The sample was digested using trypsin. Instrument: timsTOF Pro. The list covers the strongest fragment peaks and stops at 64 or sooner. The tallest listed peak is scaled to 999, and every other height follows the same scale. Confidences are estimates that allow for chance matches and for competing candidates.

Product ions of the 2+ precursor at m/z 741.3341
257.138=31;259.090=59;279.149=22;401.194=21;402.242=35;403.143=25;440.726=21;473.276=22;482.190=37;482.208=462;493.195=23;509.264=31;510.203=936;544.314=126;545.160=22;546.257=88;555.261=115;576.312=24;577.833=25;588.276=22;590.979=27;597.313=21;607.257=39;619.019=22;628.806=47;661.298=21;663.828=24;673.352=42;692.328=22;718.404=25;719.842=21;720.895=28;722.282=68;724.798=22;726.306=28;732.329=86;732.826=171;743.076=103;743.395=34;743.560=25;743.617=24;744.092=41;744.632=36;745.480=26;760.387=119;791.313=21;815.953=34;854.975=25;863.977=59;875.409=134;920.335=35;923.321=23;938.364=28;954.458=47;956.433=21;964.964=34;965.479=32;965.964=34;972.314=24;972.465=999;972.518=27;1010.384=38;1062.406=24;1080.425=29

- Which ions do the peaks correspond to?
  y3 +INR = 402.242, y4 +A = 473.276, y5 +A = 544.314, y6 +E = 673.352, y7 +S = 760.387, y8 +D = 875.409, y9 +P = 972.465, y10++ +H = 555.261, b4 = 510.203, b5 +P = 607.257, b6 +D = 722.282, b8 +SE = 938.364, b10 +AA = 1080.425, y9-H2O = 954.458, y10-H2O++ = 546.257, b8-H2O = 920.335, b10-H2O = 1062.406, a4 = 482.208, prec-H2O++ = 732.329, prec-NH3++ = 732.826, internal DSEA = 403.143

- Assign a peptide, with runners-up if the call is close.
  [-17.0265]-QNFHPDSEAAINR
Probability correct: 99%

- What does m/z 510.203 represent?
  m/z: 510.203 | Ion: b4 | Description: the first 4 residues (QNFH), charge 1+

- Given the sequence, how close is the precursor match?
  A theoretical m/z of 741.3420 puts the error at -10.7 ppm.

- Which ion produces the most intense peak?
  That's y9 at m/z 972.465, in other words the last 9 residues (PDSEAAINR), charge 1+.